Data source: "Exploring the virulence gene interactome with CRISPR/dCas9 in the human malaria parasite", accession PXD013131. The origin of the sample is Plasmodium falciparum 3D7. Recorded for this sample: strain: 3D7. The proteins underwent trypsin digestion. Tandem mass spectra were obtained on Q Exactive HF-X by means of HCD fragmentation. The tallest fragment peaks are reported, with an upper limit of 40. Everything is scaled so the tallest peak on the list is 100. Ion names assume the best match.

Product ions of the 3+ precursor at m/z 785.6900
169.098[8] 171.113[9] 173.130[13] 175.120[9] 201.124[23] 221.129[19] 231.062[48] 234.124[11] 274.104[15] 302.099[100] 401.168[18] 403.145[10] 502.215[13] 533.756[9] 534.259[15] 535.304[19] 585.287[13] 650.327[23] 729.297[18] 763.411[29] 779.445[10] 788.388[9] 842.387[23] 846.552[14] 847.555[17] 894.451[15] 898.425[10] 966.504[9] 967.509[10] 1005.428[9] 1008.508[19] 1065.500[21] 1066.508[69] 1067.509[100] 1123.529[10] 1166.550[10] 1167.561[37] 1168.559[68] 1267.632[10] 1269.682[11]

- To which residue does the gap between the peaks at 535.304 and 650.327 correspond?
  A residue mass of 115.027, that of aspartate (D), matches the observed gap of 115.023.

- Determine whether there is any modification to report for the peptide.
  Modifications to report: none.

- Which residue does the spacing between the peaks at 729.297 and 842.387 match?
  The spacing of 113.090 matches leucine or isoleucine (L/I), whose residue mass is 113.084.

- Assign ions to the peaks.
  175.120 [y_1] | 535.304 [y_4] | 650.327 [y_5] | 763.411 [y_6] | 894.451 [y_7] | 729.297 [b_6] | 842.387 [b_7]

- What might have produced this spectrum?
  THDNFNLYNNNNMLDNFVR (99%)

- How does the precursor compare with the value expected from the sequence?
  Calculated m/z 785.6906 implies an error of -0.7 ppm.